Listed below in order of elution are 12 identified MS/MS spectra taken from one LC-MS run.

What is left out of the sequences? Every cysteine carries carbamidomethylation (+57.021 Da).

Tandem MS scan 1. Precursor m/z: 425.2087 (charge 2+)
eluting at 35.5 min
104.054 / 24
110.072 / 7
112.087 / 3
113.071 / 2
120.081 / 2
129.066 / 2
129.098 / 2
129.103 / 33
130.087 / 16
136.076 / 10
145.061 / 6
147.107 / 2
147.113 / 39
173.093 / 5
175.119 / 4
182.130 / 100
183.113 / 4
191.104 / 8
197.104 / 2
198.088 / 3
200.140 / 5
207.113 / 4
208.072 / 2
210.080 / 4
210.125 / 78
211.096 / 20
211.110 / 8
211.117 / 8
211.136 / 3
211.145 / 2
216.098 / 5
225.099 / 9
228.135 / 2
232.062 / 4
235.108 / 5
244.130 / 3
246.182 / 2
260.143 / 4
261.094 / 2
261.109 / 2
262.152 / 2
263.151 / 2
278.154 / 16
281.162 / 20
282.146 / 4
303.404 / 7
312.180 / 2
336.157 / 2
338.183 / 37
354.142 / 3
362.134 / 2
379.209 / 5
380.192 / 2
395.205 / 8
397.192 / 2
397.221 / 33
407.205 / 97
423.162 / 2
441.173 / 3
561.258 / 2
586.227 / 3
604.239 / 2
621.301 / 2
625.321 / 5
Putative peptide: SHESYVK
Match confidence: 90%
Fragment ions:
147.113,y1+
246.182,y2+
625.321,y5+
225.099,b2+
354.142,b3+
441.173,b4+
604.239,b5+
129.103,y1-H2O+
130.087,y1-NH3+
423.162,b4-H2O+
586.227,b5-H2O+
197.104,a2+
110.072,imm. H
136.076,imm. Y

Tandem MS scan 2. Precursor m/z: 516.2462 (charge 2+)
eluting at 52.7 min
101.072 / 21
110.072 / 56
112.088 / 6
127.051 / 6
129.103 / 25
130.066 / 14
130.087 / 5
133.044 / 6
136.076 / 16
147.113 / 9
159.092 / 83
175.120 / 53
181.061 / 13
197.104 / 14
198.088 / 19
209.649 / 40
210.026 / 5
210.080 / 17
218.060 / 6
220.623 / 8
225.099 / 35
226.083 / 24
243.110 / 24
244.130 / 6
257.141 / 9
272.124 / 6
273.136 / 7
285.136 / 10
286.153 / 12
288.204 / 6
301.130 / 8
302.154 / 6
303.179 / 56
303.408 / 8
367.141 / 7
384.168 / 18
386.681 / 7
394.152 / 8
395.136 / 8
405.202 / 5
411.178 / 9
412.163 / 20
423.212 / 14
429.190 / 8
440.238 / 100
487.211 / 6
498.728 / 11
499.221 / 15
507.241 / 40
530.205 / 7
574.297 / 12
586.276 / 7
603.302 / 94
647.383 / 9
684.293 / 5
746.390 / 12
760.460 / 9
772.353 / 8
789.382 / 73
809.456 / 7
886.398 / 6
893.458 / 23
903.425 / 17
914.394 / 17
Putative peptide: QNWYHQR
Match confidence: 99%
Fragment ions:
175.120,y1+
303.179,y2+
440.238,y3+
603.302,y4+
302.154,y4++
789.382,y5+
903.425,y6+
243.110,b2+
429.190,b3+
286.153,y2-NH3+
423.212,y3-NH3+
586.276,y4-NH3+
772.353,y5-NH3+
386.681,y5-NH3++
886.398,y6-NH3+
225.099,b2-H2O+
226.083,b2-NH3+
411.178,b3-H2O+
412.163,b3-NH3+
101.072,a1+
507.241,parent-H2O++
273.136,int. NW-CO
301.130,int. NW
487.211,int. WYH
110.072,imm. H
112.088,imm. R-NH3
136.076,imm. Y
159.092,imm. W

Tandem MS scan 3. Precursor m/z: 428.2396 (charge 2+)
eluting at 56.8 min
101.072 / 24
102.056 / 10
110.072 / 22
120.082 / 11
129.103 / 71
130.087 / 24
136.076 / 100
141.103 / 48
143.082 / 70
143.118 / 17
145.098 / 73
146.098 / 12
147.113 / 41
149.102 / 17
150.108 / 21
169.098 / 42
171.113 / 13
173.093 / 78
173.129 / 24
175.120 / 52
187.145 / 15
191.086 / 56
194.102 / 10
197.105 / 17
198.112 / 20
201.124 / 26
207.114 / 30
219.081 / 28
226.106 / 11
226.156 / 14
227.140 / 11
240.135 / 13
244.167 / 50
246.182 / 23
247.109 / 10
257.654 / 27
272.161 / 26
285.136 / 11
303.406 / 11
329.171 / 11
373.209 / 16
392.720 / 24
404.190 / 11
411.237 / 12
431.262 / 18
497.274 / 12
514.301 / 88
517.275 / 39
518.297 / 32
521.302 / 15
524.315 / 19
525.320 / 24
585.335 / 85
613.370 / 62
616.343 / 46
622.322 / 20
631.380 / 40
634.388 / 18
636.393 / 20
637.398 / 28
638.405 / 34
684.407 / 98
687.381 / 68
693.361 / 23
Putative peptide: APAVLNDR
Match confidence: 99%
Fragment ions:
175.120,y1+
404.190,y3+
517.275,y4+
616.343,y5+
687.381,y6+
392.720,y7++
169.098,b2+
240.135,b3+
141.103,a2+
Likely interfering peptide: TAVAPIER, 2+, precursor 428.75. Ions: b2+ 173.093, b3+ 272.161, y4+ 514.301, y5+ 585.335, y6+ 684.407

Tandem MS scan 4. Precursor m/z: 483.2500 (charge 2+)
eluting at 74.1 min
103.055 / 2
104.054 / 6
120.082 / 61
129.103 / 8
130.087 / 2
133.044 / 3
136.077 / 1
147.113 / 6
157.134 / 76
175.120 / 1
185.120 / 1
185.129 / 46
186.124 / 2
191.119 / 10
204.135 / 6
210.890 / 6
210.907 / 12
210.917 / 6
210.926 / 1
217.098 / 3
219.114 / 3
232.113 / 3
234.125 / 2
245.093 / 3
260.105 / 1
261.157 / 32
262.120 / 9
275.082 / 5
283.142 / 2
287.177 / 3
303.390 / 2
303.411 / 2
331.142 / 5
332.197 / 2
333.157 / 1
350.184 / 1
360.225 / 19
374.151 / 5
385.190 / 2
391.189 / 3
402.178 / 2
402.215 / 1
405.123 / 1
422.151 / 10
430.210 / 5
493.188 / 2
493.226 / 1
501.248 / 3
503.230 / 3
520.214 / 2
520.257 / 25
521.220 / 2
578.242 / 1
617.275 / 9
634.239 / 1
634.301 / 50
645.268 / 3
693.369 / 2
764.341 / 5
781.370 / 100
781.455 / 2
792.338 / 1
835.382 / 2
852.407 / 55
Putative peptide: LAFNCVGGK
Match confidence: 99%
Fragment ions:
147.113,y1+
204.135,y2+
261.157,y3+
360.225,y4+
520.257,y5+
634.301,y6+
781.370,y7+
391.189,y7++
852.407,y8+
185.129,b2+
332.197,b3+
129.103,y1-H2O+
130.087,y1-NH3+
186.124,y2-H2O+
503.230,y5-NH3+
617.275,y6-NH3+
764.341,y7-NH3+
835.382,y8-NH3+
157.134,a2+
191.119,int. AF-CO
219.114,int. AF
232.113,int. CV-CO
234.125,int. FN-CO
260.105,int. CV
262.120,int. FN
275.082,int. NC
333.157,int. AFN
374.151,int. NCV
422.151,int. FNC
493.188,int. AFNC
521.220,int. FNCV
120.082,imm. F
133.044,imm. C(cam)

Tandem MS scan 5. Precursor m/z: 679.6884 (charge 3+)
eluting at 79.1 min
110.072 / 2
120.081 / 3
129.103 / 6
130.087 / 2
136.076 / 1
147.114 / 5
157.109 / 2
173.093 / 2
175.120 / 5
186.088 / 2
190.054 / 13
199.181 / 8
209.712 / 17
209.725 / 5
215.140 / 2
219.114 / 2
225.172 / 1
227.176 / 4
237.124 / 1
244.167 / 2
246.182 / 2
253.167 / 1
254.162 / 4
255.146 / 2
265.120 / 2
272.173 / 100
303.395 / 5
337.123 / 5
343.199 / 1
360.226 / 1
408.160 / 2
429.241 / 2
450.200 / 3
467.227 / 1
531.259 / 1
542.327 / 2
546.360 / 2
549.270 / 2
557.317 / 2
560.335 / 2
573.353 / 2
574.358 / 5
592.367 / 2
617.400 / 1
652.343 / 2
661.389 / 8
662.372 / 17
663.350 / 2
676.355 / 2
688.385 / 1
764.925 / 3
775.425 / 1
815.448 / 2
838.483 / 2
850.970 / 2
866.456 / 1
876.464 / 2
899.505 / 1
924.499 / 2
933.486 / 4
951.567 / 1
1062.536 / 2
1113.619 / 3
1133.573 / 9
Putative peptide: [Acetyl]-M[Oxidation]FATPLRQPAAANHQTPK
Match confidence: 90%
Fragment ions:
147.114,y1+
244.167,y2+
866.456,y8+
764.925,y14++
815.448,y15++
850.970,y16++
924.499,y17++
190.054,b1+
337.123,b2+
408.160,b3+
129.103,y1-H2O+
130.087,y1-NH3+
110.072,imm. H
120.081,imm. F
Likely interfering peptide: LIAEGTVTAEEVK, 2+, precursor 680.37. Ions: b2+ 227.176, y2+ 246.182, y6+ 676.355, y7+ 775.425, y9+ 933.486, y10+ 1062.536, y11+ 1133.573

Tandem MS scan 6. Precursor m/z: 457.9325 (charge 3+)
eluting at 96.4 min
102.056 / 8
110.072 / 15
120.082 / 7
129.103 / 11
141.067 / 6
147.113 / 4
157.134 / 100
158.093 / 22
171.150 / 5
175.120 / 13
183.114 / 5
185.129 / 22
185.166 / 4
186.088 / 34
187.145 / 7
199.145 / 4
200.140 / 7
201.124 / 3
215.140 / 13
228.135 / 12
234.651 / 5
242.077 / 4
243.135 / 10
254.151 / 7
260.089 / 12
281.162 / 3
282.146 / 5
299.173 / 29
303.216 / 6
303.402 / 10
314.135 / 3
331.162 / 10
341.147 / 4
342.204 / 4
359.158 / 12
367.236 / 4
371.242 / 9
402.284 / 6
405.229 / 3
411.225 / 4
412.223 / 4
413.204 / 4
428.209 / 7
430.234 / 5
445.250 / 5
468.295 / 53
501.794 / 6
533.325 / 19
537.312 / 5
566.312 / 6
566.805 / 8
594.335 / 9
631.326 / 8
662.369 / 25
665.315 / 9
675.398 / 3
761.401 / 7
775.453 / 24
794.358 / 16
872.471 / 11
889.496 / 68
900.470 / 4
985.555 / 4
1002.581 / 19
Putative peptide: ALNAINLEMVRK
Match confidence: 99%
Fragment ions:
147.113,y1+
303.216,y2+
402.284,y3+
533.325,y4+
662.369,y5+
775.453,y6+
889.496,y7+
445.250,y7++
1002.581,y8+
501.794,y8++
537.312,y9++
594.335,y10++
185.129,b2+
299.173,b3+
129.103,y1-H2O+
872.471,y7-NH3+
985.555,y8-NH3+
281.162,b3-H2O+
282.146,b3-NH3+
157.134,a2+
158.093,int. NA-CO
186.088,int. NA
200.140,int. LN-CO
215.140,int. LE-CO
228.135,int. LN
243.135,int. LE
102.056,imm. E

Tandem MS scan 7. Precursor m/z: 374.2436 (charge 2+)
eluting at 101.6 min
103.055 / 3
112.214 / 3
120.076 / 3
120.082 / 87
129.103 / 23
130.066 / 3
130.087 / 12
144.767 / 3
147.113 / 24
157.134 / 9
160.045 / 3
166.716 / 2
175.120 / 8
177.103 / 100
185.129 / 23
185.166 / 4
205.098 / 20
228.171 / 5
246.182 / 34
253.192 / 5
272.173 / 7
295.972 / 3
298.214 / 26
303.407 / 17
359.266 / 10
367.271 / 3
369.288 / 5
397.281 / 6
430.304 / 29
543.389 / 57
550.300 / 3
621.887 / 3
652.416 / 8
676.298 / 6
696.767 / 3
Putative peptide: GFLAIVK
Match confidence: 99%
Fragment ions:
147.113,y1+
246.182,y2+
359.266,y3+
430.304,y4+
543.389,y5+
205.098,b2+
129.103,y1-H2O+
130.087,y1-NH3+
228.171,y2-H2O+
177.103,a2+
157.134,int. LA-CO
185.129,int. LA
298.214,int. LAI
397.281,int. LAIV
120.082,imm. F

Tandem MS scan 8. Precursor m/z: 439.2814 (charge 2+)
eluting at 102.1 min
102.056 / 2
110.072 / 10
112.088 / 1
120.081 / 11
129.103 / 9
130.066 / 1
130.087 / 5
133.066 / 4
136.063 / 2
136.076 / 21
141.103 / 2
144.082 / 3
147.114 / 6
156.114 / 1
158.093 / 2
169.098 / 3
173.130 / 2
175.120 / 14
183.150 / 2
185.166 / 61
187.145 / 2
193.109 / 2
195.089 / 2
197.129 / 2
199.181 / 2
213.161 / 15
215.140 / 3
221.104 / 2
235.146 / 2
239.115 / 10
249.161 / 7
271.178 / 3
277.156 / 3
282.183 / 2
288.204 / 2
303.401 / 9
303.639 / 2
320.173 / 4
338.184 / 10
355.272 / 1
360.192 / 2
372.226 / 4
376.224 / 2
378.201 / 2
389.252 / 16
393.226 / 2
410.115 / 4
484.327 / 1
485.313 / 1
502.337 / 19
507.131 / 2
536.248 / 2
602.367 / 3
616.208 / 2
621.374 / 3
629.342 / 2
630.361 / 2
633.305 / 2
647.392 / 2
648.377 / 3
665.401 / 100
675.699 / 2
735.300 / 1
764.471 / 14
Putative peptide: LVYLTLR
Match confidence: 99%
Fragment ions:
175.120,y1+
288.204,y2+
389.252,y3+
502.337,y4+
665.401,y5+
764.471,y6+
213.161,b2+
376.224,b3+
158.093,y1-NH3+
271.178,y2-NH3+
372.226,y3-NH3+
484.327,y4-H2O+
485.313,y4-NH3+
647.392,y5-H2O+
648.377,y5-NH3+
185.166,a2+
187.145,int. LT-CO
197.129,int. LT-H2O
215.140,int. LT
249.161,int. YL-CO
277.156,int. YL
360.192,int. YLT-H2O
378.201,int. YLT
112.088,imm. R-NH3
136.076,imm. Y

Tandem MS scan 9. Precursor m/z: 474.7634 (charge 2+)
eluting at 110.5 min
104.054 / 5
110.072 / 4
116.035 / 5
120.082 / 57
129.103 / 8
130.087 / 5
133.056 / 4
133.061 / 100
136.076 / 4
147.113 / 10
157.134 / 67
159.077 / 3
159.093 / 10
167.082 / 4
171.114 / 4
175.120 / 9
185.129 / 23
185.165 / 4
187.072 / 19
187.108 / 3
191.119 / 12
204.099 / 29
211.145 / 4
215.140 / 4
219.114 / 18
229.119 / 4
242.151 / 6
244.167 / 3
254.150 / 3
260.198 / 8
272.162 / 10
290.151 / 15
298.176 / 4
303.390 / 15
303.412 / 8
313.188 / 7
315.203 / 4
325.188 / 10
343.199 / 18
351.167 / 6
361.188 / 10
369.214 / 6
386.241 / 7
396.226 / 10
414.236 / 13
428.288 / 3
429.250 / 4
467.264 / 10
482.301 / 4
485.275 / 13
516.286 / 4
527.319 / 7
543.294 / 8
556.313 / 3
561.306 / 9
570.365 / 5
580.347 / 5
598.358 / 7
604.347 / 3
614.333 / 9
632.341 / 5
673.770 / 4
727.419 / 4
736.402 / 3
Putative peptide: AITGLAAFAN
Match confidence: 95%
Fragment ions:
133.061,y1+
204.099,y2+
351.167,y3+
185.129,b2+
343.199,b4+
527.319,b6+
598.358,b7+
116.035,y1-NH3+
187.072,y2-NH3+
325.188,b4-H2O+
580.347,b7-H2O+
727.419,b8-H2O+
157.134,a2+
315.203,a4+
570.365,a7+
159.077,int. TG
171.114,int. GL
191.119,int. AF-CO
215.140,int. IT
219.114,int. AF
242.151,int. GLA
254.150,int. ITG-H2O
272.162,int. ITG
290.151,int. AAF
313.188,int. GLAA
361.188,int. AAFA
120.082,imm. F

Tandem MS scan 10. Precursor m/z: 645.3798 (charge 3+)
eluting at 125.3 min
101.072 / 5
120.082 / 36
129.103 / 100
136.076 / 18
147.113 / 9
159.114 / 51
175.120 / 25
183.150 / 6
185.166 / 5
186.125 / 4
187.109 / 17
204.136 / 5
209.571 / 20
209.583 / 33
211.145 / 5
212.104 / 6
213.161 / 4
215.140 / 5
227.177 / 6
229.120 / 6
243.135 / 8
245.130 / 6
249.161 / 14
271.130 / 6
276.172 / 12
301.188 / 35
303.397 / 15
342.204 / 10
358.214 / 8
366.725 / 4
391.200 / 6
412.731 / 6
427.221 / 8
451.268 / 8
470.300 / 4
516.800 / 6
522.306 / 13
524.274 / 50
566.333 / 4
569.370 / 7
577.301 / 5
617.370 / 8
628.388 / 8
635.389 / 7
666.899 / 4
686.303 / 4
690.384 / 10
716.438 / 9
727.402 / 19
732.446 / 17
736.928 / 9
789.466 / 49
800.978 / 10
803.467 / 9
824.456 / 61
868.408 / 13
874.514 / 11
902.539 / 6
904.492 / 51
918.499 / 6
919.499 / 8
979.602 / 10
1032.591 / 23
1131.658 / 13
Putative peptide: SVFKDLIVKDGPLALYR
Match confidence: 99%
Fragment ions:
175.120,y1+
451.268,y3+
522.306,y4+
635.389,y5+
732.446,y6+
366.725,y6++
789.466,y7+
904.492,y8+
1032.591,y9+
516.800,y9++
1131.658,y10+
566.333,y10++
736.928,y13++
800.978,y14++
874.514,y15++
187.109,b2+
577.301,b5+
690.384,b6+
803.467,b7+
902.539,b8+
358.214,y6-NH3++
159.114,a2+
183.150,int. PL-CO
185.166,int. IV-CO
211.145,int. PL
213.161,int. IV
227.177,int. LI
229.120,int. DL
276.172,int. FK
342.204,int. DLI
391.200,int. FKD
470.300,int. KDLI
120.082,imm. F
136.076,imm. Y

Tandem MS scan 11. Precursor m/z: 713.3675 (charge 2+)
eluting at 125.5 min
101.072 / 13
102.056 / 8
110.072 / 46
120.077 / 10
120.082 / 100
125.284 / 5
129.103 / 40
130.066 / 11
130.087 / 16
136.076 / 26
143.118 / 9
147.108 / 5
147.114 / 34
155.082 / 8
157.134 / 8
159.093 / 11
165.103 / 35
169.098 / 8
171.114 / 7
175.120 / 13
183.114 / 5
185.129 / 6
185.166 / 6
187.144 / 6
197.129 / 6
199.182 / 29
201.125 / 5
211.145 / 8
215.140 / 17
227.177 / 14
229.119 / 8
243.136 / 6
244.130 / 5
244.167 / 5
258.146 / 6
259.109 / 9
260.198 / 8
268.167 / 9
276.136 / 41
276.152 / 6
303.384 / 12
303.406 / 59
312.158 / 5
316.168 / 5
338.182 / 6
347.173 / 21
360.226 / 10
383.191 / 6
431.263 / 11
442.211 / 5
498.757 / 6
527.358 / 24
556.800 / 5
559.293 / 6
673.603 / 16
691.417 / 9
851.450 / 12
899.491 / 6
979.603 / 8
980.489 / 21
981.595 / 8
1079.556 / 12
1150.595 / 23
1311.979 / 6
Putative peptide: FQAVECFLANVK
Match confidence: 99%
Fragment ions:
147.114,y1+
360.226,y3+
431.263,y4+
691.417,y6+
851.450,y7+
980.489,y8+
1079.556,y9+
1150.595,y10+
276.136,b2+
347.173,b3+
129.103,y1-H2O+
130.087,y1-NH3+
259.109,b2-NH3+
101.072,imm. Q
102.056,imm. E
120.082,imm. F

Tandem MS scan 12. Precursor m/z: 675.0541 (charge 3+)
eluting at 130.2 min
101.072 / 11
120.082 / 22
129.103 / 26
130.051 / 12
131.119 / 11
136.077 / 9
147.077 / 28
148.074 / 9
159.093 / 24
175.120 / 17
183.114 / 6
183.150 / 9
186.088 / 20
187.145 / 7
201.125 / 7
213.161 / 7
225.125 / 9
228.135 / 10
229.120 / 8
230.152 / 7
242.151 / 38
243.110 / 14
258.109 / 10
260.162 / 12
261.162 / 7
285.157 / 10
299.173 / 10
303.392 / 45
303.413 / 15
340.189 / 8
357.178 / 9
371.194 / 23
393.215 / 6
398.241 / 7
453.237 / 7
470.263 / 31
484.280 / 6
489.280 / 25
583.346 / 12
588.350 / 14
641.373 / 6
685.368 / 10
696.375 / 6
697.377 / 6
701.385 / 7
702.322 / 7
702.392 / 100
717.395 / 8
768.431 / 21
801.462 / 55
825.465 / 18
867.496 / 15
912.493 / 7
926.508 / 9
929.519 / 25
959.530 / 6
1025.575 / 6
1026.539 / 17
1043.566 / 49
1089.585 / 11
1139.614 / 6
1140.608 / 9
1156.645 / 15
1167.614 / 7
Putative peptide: IQEVIGQVLNQVNVNSLR
Match confidence: 99%
Fragment ions:
175.120,y1+
489.280,y4+
588.350,y5+
702.392,y6+
801.462,y7+
929.519,y8+
1043.566,y9+
1156.645,y10+
242.151,b2+
371.194,b3+
470.263,b4+
583.346,b5+
768.431,b7+
867.496,b8+
685.368,y6-NH3+
912.493,y8-NH3+
1026.539,y9-NH3+
1139.614,y10-NH3+
225.125,b2-NH3+
453.237,b4-NH3+
183.114,int. SL-H2O
186.088,int. GQ
201.125,int. SL
213.161,int. VI
228.135,int. QV
229.120,int. EV
243.110,int. NQ
258.109,int. QE
285.157,int. GQV
299.173,int. IGQ
357.178,int. QEV
398.241,int. VIGQ
101.072,imm. Q

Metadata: Sample species: Drosophila melanogaster. Peptides were produced with trypsin as the protease. Precursor fragmentation: HCD.